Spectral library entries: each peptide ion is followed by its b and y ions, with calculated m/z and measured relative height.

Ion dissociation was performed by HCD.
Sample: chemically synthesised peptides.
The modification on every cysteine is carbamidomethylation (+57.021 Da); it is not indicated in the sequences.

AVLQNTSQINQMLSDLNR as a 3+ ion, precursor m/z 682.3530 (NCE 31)
171.113: 636 [b(2)]
175.119: 999 [y(1)]
284.197: 290 [b(3)]
289.162: 100 [y(2)]
402.246: 312 [y(3)]
517.273: 259 [y(4)]
604.305: 651 [y(5)]
666.340: 16 [y(11)++]
714.378: 73 [b(7)]
717.389: 776 [y(6)]
817.402: 166 [y(14)++]
848.429: 321 [y(7)]
881.431: 66 [y(15)++]
955.521: 89 [b(9)]
976.488: 334 [y(8)]
987.507: 15 [y(17)++]
1090.531: 230 [y(9)]

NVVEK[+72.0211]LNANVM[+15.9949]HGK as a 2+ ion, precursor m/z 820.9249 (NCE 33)
147.113: 120 [y(1)]
204.134: 143 [y(2)]
214.119: 999 [b(2)]
313.187: 510 [b(3)]
341.193: 272 [y(3)]
442.230: 135 [b(4)]
488.229: 175 [y(4)]
587.297: 113 [y(5)]
600.314: 108 [y(10)++]
642.346: 86 [b(5)]
701.340: 93 [y(6)]
714.369: 145 [y(12)++]
772.377: 147 [y(7)]
886.420: 499 [y(8)]
999.504: 496 [y(9)]
1199.620: 230 [y(10)]
1328.663: 302 [y(11)]
1427.731: 192 [y(12)]

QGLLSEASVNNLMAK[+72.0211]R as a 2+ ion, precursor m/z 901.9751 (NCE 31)
175.119: 988 [y(1)]
186.087: 398 [b(2)]
299.171: 999 [b(3)]
412.255: 130 [b(4)]
446.272: 396 [y(3)]
499.287: 225 [b(5)]
509.279: 13 [y(8)++]
577.313: 145 [y(4)]
588.314: 59 [y(10)++]
628.330: 141 [b(6)]
652.835: 50 [y(11)++]
690.397: 59 [y(5)]
699.367: 111 [b(7)]
752.893: 75 [y(13)++]
918.483: 340 [y(7)]
999.511: 74 [b(10)]
1017.551: 283 [y(8)]
1104.583: 238 [y(9)]
1175.620: 464 [y(10)]
1304.663: 317 [y(11)]
1391.695: 286 [y(12)]
1504.779: 69 [y(13)]

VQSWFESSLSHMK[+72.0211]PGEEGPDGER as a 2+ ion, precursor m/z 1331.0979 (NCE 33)
175.119: 296 [y(1)]
228.134: 410 [b(2)]
315.166: 303 [b(3)]
501.246: 444 [b(4)]
888.369: 999 [y(8)]
1080.979: 465 [y(19)++]

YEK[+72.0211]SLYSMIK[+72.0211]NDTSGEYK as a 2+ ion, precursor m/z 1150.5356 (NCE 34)
147.113: 364 [y(1)]
293.113: 280 [b(2)]
310.176: 458 [y(2)]
493.229: 999 [b(3)]
496.240: 446 [y(4)]
580.261: 277 [b(4)]
583.272: 542 [y(5)]
684.320: 686 [y(6)]
799.347: 354 [y(7)]
913.390: 767 [y(8)]
1113.506: 770 [y(9)]
1226.590: 574 [y(10)]
1357.630: 281 [y(11)]
1444.662: 697 [y(12)]
1607.726: 319 [y(13)]
1720.810: 110 [y(14)]
1807.842: 109 [y(15)]

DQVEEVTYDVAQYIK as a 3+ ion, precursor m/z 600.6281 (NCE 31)
147.113: 483 [y(1)]
244.093: 999 [b(2)]
260.197: 145 [y(2)]
311.682: 55 [y(5)++]
343.161: 419 [b(3)]
361.216: 57 [y(6)++]
423.260: 212 [y(3)]
472.204: 325 [b(4)]
500.261: 90 [y(8)++]
551.319: 192 [y(4)]
622.356: 995 [y(5)]
700.315: 210 [b(6)]
721.424: 509 [y(6)]
729.362: 5 [y(12)++]
801.362: 108 [b(7)]
836.451: 744 [y(7)]
999.515: 369 [y(8)]
1079.453: 26 [b(9)]
1100.562: 136 [y(9)]
1178.521: 8 [b(10)]

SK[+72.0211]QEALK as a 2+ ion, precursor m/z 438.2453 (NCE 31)
147.113: 860 [y(1)]
260.197: 182 [y(2)]
273.132: 21 [b(4)++]
288.155: 599 [b(2)]
294.671: 19 [y(5)++]
331.234: 198 [y(3)]
394.729: 281 [y(6)++]
416.214: 125 [b(3)]
460.277: 295 [y(4)]
545.257: 40 [b(4)]
588.335: 999 [y(5)]
616.294: 67 [b(5)]
788.451: 187 [y(6)]

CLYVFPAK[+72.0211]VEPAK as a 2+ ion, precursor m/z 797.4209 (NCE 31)
147.113: 675 [y(1)]
218.150: 82 [y(2)]
437.185: 44 [b(3)]
529.798: 12 [y(9)++]
536.254: 49 [b(4)]
543.314: 125 [y(5)]
688.850: 10 [b(11)++]
724.368: 15 [b(12)++]
780.375: 20 [b(6)]
851.412: 11 [b(7)]
911.520: 999 [y(8)]
1051.528: 19 [b(8)]
1058.588: 472 [y(9)]
1157.656: 241 [y(10)]
1320.720: 276 [y(11)]

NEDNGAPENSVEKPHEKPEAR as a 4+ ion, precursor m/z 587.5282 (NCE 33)
175.119: 150 [y(1)]
244.093: 274 [b(2)]
246.156: 299 [y(2)]
359.120: 81 [b(3)]
472.251: 133 [y(4)]
482.254: 226 [y(8)++]
546.301: 173 [y(9)++]
582.964: 956 [y(15)+++]
600.346: 87 [y(5)]
610.823: 100 [y(10)++]
660.357: 174 [y(11)++]
703.873: 191 [y(12)++]
760.894: 469 [y(13)++]
825.416: 149 [y(14)++]
873.942: 999 [y(15)++]
937.971: 113 [y(17)++]
963.501: 289 [y(8)]

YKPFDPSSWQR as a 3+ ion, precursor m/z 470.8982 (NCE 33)
175.119: 585 [y(1)]
245.132: 191 [y(3)++]
292.166: 168 [b(2)]
303.178: 273 [y(2)]
326.160: 36 [b(5)++]
380.690: 91 [y(6)++]
489.257: 454 [y(3)]
576.289: 999 [y(4)]
651.314: 183 [b(5)]
663.321: 684 [y(5)]
760.374: 522 [y(6)]
875.401: 96 [y(7)]
1022.469: 71 [y(8)]

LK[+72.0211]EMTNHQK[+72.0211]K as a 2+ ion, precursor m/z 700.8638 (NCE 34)
147.113: 135 [y(1)]
314.207: 604 [b(2)]
347.229: 219 [y(2)]
443.250: 265 [b(3)]
475.287: 137 [y(3)]
479.742: 92 [y(7)++]
612.346: 200 [y(4)]
644.322: 400 [y(9)++]
726.389: 120 [y(5)]
827.437: 274 [y(6)]
958.477: 555 [y(7)]
1087.520: 999 [y(8)]
1287.636: 81 [y(9)]

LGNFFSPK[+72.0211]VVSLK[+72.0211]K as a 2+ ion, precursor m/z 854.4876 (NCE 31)
147.113: 149 [y(1)]
171.113: 170 [b(2)]
285.156: 801 [b(3)]
347.229: 273 [y(2)]
432.224: 306 [b(4)]
460.313: 97 [y(3)]
521.829: 207 [y(8)++]
547.345: 502 [y(4)]
565.345: 42 [y(9)++]
579.293: 91 [b(5)]
581.319: 25 [b(10)++]
646.413: 358 [y(5)]
666.325: 41 [b(6)]
681.377: 3 [b(12)++]
745.482: 87 [y(6)]
945.598: 98 [y(7)]
1042.651: 999 [y(8)]
1062.562: 9 [b(9)]
1129.683: 568 [y(9)]
1276.751: 303 [y(10)]
1423.820: 40 [y(11)]
1537.862: 13 [y(12)]

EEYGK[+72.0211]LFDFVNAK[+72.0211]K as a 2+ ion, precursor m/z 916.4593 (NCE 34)
147.113: 487 [y(1)]
259.092: 624 [b(2)]
347.229: 999 [y(2)]
418.266: 518 [y(3)]
422.156: 83 [b(3)]
532.309: 642 [y(4)]
631.377: 194 [y(5)]
679.293: 119 [b(5)]
778.446: 353 [y(6)]
893.473: 446 [y(7)]
1040.541: 825 [y(8)]
1153.625: 676 [y(9)]
1410.763: 149 [y(11)]